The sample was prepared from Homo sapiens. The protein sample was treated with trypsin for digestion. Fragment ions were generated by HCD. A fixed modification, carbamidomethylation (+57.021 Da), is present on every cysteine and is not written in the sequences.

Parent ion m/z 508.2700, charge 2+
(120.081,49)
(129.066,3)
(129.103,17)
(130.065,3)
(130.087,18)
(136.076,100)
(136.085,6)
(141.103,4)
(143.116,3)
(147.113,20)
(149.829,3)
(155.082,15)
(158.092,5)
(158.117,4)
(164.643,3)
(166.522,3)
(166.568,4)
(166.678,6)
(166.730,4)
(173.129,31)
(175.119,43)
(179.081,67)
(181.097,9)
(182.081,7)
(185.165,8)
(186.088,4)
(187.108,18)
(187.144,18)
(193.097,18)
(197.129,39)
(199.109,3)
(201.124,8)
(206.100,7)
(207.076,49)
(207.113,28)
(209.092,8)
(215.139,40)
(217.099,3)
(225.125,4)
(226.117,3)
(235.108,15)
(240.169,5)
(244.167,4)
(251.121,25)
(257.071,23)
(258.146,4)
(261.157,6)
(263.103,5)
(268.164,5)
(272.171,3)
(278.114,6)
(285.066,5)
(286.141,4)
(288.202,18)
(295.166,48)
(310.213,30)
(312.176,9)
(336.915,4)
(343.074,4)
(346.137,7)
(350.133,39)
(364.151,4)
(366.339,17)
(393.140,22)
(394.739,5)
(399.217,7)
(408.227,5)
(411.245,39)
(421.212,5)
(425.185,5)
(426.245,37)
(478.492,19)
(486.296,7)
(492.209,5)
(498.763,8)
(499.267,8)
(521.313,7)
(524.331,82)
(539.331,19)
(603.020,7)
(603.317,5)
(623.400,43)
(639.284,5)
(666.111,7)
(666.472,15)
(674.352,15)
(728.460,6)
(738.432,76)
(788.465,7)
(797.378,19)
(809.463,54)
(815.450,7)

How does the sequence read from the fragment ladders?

With a charge of 2+, the precursor at m/z 508.2700 amounts to 1014.525 Da as a neutral molecule.

y-ion ladder, read starting at the C-terminus, from H2O plus a proton (19.018):
y1 175.119: +156.101 = R
y2 312.176: +137.057 = H
y3 411.245: +99.069 = V
y4 524.331: +113.086 = L/I
y5 623.400: +99.069 = V
y6 738.432: +115.032 = D
y7 809.463: +71.031 = A
Whole peptide (MH+) minus the last y ion: 206.07 = Y with the terminal +43.01

In the b series, reading runs from the N-terminus and begins at a proton (1.007):
b1 207.076: +206.069 = Y with the terminal +43.01
b2 278.114: +71.038 = A
b3 393.140: +115.026 = D
b4 492.209: +99.069 = V

The peptide assignment is [Carbamyl]-YADVIVHR, for which the calculated mass is 1014.525 Da. These steps cannot tell L from I.

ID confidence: 99%
Labelled peaks:
  136.076 Imm-Y
  158.092 y1-17
  175.119 y1
  179.081 a1
  207.076 b1
  278.114 b2
  286.141 int(ADV)
  312.176 y2
  393.140 b3
  411.245 y3
  421.212 b7(2+)
  492.209 b4
  499.267 p-18(2+)
  524.331 y4
  623.400 y5
  738.432 y6
  809.463 y7